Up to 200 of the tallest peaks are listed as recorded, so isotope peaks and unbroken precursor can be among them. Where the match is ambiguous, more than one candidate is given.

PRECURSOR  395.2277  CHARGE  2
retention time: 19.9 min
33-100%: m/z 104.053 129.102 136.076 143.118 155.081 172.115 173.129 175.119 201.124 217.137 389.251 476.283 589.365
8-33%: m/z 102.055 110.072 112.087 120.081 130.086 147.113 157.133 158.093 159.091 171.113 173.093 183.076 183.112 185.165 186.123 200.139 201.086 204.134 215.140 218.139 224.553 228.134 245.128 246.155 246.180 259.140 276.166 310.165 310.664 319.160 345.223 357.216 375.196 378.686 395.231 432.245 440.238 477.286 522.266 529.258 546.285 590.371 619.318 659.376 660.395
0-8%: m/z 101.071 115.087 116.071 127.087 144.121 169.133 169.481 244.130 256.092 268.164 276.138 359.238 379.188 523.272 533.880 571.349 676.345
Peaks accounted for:
- y1 +R, 175.119
- y2 +T, 276.166
- y3 +L, 389.251
- y4 +S, 476.283
- y5 +L, 589.365
- b2 +EA, 201.086
- y1-17, 158.093
- y2-17, 259.140
- y5-18, 571.349
- b2-18, 183.076
- a1, 102.055
- a2, 173.093
- R-17 immonium, 112.087
- y4 isotope, 477.286
- y5 isotope, 590.371
Ranking:
* EALSLTR - 0.99
PTMs: none
Elemental formula: C33H60N10O12
Calculated mass: 788.4392 Da
Intensity explained: 28%
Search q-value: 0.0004
Species: Chlamydomonas reinhardtii
Residues the ladder does not order: E1-A2

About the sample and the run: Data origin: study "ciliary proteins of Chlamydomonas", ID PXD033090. Derived from Chlamydomonas reinhardtii. Recorded for this sample: strain: 21gr (CC-1690, mt+); genotype: wild type; material: cilia. The proteins had been digested by trypsin. The instrument in this experiment was Q Exactive HF; ions were fragmented by HCD.